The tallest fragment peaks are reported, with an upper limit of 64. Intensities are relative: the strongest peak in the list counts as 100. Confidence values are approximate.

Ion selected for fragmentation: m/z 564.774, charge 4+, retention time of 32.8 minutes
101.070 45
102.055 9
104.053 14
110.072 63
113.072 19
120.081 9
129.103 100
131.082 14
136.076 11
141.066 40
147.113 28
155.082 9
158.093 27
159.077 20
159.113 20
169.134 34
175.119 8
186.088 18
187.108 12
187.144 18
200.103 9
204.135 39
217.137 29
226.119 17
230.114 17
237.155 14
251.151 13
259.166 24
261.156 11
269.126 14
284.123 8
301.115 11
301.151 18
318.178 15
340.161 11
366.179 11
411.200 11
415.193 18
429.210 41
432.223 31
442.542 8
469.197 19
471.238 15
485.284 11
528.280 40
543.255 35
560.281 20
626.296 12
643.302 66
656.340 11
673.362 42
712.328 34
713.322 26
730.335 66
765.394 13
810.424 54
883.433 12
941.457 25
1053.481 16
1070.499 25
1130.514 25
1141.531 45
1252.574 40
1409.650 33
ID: KNADVDSVGTQAEMHLQNNGK (99%)
Formula: C91H150N30O35S | Explained intensity: 80% | Bond coverage: 14 of 20 | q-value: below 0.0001 | Protein match: Outer membrane lipoprotein-sorting protein (FUT82_07070, A0AAE6ITR9) | Protein positions: 32-52
Fragment ions:
ion	m/z
y1-H2O	129.103
b7	730.335
b6	643.302
imm H	110.072
y7	810.424
y10	1141.531
imm Q	101.070
y6	673.362
b4	429.210
b5	528.280
GT-H2O internal	141.066
y11-NH3	1252.574
y2	204.135
y5-NH3	543.255
b7-H2O	712.328
y13-H2O	1409.650
y4	432.223
y1	147.113
NA-CO internal	158.093
b7-NH3	713.322
y9	1070.499
y8	941.457
GT internal	159.077
y5	560.281
b2-H2O(2+)	113.072
NA internal	186.088
y3-NH3	301.151
y4-NH3	415.193
TQ internal	230.114
b2-NH3	226.119
y9-NH3	1053.481
y8(2+)	471.238
y3	318.178
imm M	104.053
GT-CO internal	131.082
HL internal	251.151
y11-H2O(2+)	626.296
y2-NH3	187.108
NAD internal	301.115
y6-NH3	656.340
b4-H2O	411.200
imm E	102.055
QA internal	200.103

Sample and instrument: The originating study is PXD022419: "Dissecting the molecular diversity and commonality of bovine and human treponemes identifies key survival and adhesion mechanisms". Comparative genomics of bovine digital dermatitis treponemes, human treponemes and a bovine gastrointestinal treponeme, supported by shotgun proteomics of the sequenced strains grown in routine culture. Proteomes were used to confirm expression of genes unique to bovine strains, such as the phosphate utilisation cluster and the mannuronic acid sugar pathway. Conditions of this sample: material: cell pellet. Protease used: trypsin. Note that the instrument was Q Exactive.